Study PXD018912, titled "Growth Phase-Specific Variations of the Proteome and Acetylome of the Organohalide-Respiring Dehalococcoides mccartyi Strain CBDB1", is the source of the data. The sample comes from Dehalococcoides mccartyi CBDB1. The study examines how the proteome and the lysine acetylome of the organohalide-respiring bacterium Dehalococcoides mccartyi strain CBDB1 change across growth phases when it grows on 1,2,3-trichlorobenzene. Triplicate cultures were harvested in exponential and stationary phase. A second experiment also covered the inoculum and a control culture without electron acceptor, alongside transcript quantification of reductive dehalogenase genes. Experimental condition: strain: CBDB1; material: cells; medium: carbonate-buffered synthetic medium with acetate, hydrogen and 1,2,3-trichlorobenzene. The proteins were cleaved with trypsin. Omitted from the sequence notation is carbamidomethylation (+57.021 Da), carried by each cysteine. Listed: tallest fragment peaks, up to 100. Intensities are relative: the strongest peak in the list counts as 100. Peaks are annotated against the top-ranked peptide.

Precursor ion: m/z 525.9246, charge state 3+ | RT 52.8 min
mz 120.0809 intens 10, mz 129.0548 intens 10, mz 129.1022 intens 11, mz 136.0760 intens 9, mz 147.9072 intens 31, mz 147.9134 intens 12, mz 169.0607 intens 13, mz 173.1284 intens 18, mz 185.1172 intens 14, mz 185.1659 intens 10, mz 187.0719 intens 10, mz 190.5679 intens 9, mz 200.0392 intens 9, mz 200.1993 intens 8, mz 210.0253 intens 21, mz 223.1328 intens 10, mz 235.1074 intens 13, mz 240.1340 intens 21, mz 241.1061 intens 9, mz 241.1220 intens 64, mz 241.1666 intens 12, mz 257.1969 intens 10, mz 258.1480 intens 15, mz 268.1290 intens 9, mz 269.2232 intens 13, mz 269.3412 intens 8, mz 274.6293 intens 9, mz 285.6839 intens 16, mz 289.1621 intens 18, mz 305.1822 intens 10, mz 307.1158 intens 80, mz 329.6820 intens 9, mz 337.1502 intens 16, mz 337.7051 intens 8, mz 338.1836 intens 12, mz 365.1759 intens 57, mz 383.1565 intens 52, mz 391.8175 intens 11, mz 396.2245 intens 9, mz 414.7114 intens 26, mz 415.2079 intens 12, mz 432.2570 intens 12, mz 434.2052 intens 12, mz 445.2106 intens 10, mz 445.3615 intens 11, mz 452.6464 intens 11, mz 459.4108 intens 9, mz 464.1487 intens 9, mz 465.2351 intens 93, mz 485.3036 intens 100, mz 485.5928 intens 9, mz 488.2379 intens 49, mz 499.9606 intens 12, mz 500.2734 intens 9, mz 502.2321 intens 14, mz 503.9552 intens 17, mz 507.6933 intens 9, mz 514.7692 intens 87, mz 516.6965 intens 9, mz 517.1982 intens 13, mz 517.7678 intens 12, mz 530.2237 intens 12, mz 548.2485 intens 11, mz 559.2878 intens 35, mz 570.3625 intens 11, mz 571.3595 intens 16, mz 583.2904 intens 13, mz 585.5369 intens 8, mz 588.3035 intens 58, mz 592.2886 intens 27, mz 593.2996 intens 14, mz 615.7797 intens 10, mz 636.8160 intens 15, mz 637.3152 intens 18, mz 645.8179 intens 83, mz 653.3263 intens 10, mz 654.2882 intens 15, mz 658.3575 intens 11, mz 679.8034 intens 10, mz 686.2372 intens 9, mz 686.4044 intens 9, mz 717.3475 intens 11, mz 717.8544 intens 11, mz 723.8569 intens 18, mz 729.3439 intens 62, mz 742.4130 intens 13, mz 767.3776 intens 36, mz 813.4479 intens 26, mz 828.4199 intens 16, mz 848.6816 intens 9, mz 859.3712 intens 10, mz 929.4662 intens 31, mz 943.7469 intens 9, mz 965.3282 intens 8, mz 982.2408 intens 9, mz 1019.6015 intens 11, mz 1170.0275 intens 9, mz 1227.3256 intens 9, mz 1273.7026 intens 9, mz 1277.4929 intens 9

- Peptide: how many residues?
  14 residues.

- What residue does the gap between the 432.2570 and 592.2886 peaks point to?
  Gap of 160.0316 observed, consistent with residue mass 160.0306 for cysteine (C) with carbamidomethylation.

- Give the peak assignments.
  120.0809 -> Imm-F, 169.0607 -> b2-H2O, 187.0719 -> b2, 258.1480 -> a3, 268.1290 -> b3-H2O, 338.1836 -> int. TVH, 365.1759 -> y6^2+, 383.1565 -> b4-H2O, 414.7114 -> y7^2+, 432.2570 -> y4, 465.2351 -> y8^2+, 514.7692 -> y9^2+, 530.2237 -> b5-H2O, 588.3035 -> y10^2+, 592.2886 -> y5, 636.8160 -> y11-H2O^2+, 637.3152 -> y11-H2O^2+ isotope, 645.8179 -> y11^2+, 723.8569 -> y13^2+, 729.3439 -> y6, 828.4199 -> y7, 929.4662 -> y8

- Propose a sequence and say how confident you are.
  EGVDFVTVHCGVTR - high, 99%